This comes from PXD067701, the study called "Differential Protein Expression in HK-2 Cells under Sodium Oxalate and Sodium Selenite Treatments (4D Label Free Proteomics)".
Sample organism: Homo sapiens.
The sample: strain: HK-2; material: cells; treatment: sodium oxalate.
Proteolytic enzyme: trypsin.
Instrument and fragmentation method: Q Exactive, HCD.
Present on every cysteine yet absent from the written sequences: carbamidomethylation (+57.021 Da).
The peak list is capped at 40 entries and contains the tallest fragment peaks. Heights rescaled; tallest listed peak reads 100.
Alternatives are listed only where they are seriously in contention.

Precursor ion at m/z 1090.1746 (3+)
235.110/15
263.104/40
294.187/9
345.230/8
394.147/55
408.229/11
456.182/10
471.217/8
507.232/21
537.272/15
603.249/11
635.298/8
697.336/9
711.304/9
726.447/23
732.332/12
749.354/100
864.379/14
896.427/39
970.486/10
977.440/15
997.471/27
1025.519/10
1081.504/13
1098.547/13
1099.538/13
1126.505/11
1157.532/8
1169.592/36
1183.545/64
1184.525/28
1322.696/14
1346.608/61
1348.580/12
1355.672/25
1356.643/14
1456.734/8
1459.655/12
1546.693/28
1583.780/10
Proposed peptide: DFMIQGGDITTGDGTGGVSIYGETFPDENFK
Reliability: firm, 99%
Calculated mass: 3267.4554 Da; Mass error: +14.2 ppm; Taxon: Homo sapiens
Annotated peaks: 235.110 is a2 | 263.104 is b2 | 294.187 is y2 | 394.147 is b3 | 408.229 is y3 | 507.232 is b4 | 537.272 is y4 | 603.249 is internal-PDENF | 635.298 is b5 | 732.332 is y6-NH3 | 749.354 is y6 | 864.379 is b8 | 896.427 is y7 | 977.440 is b9 | 997.471 is y8 | 1126.505 is y9 | 1183.545 is y10 | 1346.608 is y11 | 1459.655 is y12 | 1546.693 is y13